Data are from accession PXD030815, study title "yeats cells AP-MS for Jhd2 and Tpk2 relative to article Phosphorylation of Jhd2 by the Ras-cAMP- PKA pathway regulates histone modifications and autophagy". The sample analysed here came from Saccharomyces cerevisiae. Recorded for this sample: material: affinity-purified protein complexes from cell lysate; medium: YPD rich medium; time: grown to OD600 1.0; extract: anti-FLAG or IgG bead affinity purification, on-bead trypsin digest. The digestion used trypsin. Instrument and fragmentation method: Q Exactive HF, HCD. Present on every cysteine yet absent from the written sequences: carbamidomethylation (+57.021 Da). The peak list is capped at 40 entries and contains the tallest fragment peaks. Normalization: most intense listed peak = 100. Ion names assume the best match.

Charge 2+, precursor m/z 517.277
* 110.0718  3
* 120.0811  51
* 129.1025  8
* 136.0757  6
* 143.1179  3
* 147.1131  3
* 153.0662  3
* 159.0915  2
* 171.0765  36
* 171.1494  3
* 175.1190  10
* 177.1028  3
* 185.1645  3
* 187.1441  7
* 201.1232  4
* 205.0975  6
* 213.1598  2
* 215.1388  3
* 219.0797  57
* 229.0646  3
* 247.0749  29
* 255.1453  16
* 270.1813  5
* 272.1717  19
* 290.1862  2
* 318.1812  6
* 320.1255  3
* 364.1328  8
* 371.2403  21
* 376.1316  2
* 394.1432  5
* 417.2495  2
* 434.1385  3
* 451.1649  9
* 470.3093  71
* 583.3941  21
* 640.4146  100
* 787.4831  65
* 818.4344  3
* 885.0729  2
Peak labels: 175.1190 -> y1 +R; 272.1717 -> y2 +P; 371.2403 -> y3 +V; 470.3093 -> y4 +V; 583.3941 -> y5 +I; 640.4146 -> y6 +G; 787.4831 -> y7 +F; 247.0749 -> b2 +DM; 394.1432 -> b3 +F; 451.1649 -> b4 +G; 255.1453 -> y2-NH3; 229.0646 -> b2-H2O; 376.1316 -> b3-H2O; 219.0797 -> a2; 177.1028 -> int(FG-CO); 185.1645 -> int(IV-CO); 205.0975 -> int(FG); 213.1598 -> int(IV); 270.1813 -> int(GIV); 318.1812 -> int(FGI); 417.2495 -> int(FGIV); 120.0811 -> Imm-F
Possible identities: {"DMFGIVVPR": "confident, 99%"}
Modified residues: none | Share of listed intensity explained: 83% | Cleavages seen: 7 of 8 | Neutral mass: 1032.539 Da | Residues the ladder does not order: D1-M2